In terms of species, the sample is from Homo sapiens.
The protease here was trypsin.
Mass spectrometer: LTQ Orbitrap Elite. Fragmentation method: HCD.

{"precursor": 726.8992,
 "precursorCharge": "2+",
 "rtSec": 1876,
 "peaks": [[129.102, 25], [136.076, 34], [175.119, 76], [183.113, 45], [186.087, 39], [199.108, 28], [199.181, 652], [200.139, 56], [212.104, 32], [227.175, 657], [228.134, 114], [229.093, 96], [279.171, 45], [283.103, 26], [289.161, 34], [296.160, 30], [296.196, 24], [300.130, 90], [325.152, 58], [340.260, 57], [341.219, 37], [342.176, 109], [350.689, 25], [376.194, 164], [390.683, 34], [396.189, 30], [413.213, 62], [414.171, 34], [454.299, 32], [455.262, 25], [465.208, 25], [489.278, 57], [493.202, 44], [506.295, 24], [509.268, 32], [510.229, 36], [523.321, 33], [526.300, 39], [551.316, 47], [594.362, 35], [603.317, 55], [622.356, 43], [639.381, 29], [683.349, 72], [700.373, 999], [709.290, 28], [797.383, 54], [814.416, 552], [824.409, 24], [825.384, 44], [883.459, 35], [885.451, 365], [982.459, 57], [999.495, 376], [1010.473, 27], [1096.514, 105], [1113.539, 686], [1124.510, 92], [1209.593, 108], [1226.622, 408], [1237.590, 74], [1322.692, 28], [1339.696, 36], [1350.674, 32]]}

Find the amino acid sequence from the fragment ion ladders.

The neutral mass calculated from the precursor m/z 726.8992 and charge 2+ is 1451.784 Da.

y series, read from the C-terminus, starting from water plus a proton (19.018):
y1 175.119: +156.101 = R
y2 289.161: +114.042 = N
y3 376.194: +87.033 = S
y4 489.278: +113.084 = L/I
y5 603.317: +114.039 = N
y6 700.373: +97.056 = P
y7 814.416: +114.043 = N
y8 885.451: +71.035 = A
y9 999.495: +114.044 = N
y10 1113.539: +114.044 = N
y11 1226.622: +113.083 = L/I
y12 1339.696: +113.074 = L/I
Taking the last y ion from MH+ leaves 113.10 = L/I

The b ions, taken from the N-terminus, build up from a proton (1.007):
b2 227.175: +226.168 = possibly L/I + L/I
b3 340.260: +113.085 = L/I
b4 454.299: +114.039 = N
b6 639.381: +185.082 = possibly A + N, or G + Q (order not shown)

The peptide in the match is LLLNNANPNLSNR, at 1451.784 Da by calculation. Telling L from I takes more than these masses.

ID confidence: almost certain
Labelled peaks: y1+ (175.119), y2+ (289.161), y3+ (376.194), y4+ (489.278), y5+ (603.317), y6+ (700.373), y6++ (350.689), y7+ (814.416), y8+ (885.451), y9+ (999.495), y10+ (1113.539), y11+ (1226.622), y12+ (1339.696), b2+ (227.175), b3+ (340.260), b4+ (454.299), b6+ (639.381), y6-NH3+ (683.349), y6-NH3++ (342.176), y7-NH3+ (797.383), y9-NH3+ (982.459), y10-NH3+ (1096.514), y11-NH3+ (1209.593), b5-NH3+ (551.316), b6-NH3+ (622.356), a2+ (199.181), internal NA (186.087), internal LN-CO (200.139), internal NP (212.104), internal LN (228.134), internal NN (229.093), internal NNA (300.130), internal LLN (341.219), internal LNNA (413.213), internal NNAN (414.171), internal LLNN (455.262)